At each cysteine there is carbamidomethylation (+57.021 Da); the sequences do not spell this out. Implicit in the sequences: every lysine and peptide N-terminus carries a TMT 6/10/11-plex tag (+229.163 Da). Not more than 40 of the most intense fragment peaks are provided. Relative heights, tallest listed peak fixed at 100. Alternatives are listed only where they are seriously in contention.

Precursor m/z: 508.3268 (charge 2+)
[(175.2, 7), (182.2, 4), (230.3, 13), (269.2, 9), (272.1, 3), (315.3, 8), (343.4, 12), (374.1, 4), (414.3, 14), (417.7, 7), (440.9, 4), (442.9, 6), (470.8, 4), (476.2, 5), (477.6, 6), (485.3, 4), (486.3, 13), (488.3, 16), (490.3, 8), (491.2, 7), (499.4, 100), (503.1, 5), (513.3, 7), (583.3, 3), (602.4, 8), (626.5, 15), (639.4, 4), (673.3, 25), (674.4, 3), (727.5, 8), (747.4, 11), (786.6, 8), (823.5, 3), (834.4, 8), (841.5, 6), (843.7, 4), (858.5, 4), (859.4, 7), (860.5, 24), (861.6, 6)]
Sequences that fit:
1) IAVLTNR 0.99
Theoretical neutral mass: 1014.6389 Da
Error: +0.2 ppm
Matched intensity: 56%
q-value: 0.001
Protein match: Auxin transport protein BIG (PAPYR_8637, A0ABQ8UET3)
Protein positions: 277-283
Organism: Paratrimastix pyriformis
Measured neutral mass: 1014.639 Da
Residues whose order the peaks leave open: none
Assignments: 175.2 y(1), 272.1 y(2)-NH3, 315.3 a(1), 343.4 b(1), 414.3 b(2), 486.3 y(4)-NH3, 499.4 prec-H2O^2, 513.3 b(3), 602.4 y(5), 626.5 b(4), 673.3 y(6), 674.4 y(6) 13C, 727.5 b(5), 823.5 b(6)-H2O, 841.5 b(6)

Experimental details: The sample under study is from Paratrimastix pyriformis. Proteins were digested with trypsin. Tandem mass spectra were obtained on Orbitrap Fusion by means of CID fragmentation. Expect fragment mass errors of up to 0.5 m/z.